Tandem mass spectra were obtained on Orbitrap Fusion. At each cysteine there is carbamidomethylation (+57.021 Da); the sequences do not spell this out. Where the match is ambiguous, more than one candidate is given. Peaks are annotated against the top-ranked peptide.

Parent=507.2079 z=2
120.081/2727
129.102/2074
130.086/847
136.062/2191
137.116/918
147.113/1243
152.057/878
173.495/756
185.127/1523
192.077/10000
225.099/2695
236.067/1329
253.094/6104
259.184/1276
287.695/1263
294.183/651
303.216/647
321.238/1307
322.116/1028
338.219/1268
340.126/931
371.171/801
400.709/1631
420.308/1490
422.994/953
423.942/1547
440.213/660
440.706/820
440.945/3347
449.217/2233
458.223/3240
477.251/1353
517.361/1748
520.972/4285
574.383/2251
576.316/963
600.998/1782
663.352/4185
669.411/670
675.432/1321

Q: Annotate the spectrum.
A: immonium F at 120.081; y1-H2O at 129.102; y1-NH3 at 130.086; y1 at 147.113; a2 at 225.099; b2 at 253.094; y2 at 294.183; b3-H2O at 322.116; b3 at 340.126; y7-H3PO4++ at 400.709; y7-H2O++ at 440.706; precursor-H3PO4++ at 458.223; y4-H3PO4 at 477.251; y5-H3PO4 at 576.316; y6-H3PO4 at 663.352

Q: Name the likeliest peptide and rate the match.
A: DHSVNS(ph)FK - 0.98

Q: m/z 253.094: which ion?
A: Peak m/z 253.094 -> b2: the first 2 residues (DH), charge 1+.

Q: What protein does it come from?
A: WASH complex subunit 2C (WASHC2C, Q9Y4E1), residues 907 to 914.